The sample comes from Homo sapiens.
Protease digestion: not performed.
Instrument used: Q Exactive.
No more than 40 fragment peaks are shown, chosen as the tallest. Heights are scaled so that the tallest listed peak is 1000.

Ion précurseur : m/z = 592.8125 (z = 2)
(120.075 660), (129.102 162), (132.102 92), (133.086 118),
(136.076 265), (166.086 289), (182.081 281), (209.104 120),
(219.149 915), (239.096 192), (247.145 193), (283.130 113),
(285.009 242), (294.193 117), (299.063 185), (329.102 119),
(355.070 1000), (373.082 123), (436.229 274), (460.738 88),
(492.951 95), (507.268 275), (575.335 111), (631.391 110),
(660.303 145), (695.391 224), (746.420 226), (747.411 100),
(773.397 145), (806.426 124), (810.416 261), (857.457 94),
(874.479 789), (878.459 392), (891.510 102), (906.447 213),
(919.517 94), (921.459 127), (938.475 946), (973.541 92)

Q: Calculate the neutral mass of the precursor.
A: First m/z − 1.00728, then × 2: 1183.610 Da.

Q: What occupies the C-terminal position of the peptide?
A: F, that is, phenylalanine.

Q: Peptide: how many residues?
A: 9 residues long.

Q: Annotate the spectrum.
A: y1 at 166.086 | y5 at 695.391 | y6 at 810.416 | y7 at 938.475 | b2 at 247.145 | b7 at 906.447 | y5-CH4SO at 631.391 | y6-CH4SO at 746.420 | y7-CH4SO at 874.479 | y7-H2O++ at 460.738 | y8-CH4SO at 973.541 | a2 at 219.149 | a7 at 878.459

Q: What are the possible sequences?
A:
1. FVQDM[+15.9949]RLIF (confidence 99%)

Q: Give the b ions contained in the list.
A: b2 and b7.

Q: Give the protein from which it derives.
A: Nuclear body protein SP140 (SP140, Q13342), residues 819 to 827 (not unique: other genes encoding it, 1).

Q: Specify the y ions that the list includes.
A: y1, y5, y6 and y7.

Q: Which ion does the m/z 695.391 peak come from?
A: The peak at m/z 695.391 belongs to y5, i.e. the last 5 residues (MRLIF), charge 1+.